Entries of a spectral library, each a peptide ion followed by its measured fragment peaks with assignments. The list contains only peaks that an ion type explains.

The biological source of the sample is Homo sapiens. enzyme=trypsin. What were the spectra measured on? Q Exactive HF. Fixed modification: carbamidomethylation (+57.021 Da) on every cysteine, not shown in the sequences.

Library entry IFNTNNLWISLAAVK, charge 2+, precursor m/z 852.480
147.11[28] y1+
159.09[18] immonium W
188.10[8] internal NT-CO
216.10[34] internal NT
233.16[100] a2+
246.18[24] y2+
261.16[61] b2+
262.12[10] internal FN
317.22[27] y3+
330.14[7] internal NTN
342.18[8] internal NNL
343.20[9] internal SLAA
363.16[8] internal FNT
375.20[9] b3+
388.25[32] y4+
414.21[7] internal NLW
501.34[17] y5+
528.25[9] internal NNLW
588.37[83] y6+
687.30[20] b6-NH3+
701.45[62] y7+
704.34[9] b6+
800.40[7] b7-NH3+
887.53[92] y8+
1000.61[32] y9+
1228.69[26] y11+
1329.74[24] y12+
1426.75[7] y13-NH3+
1443.78[21] y13+
Probability correct: 0.99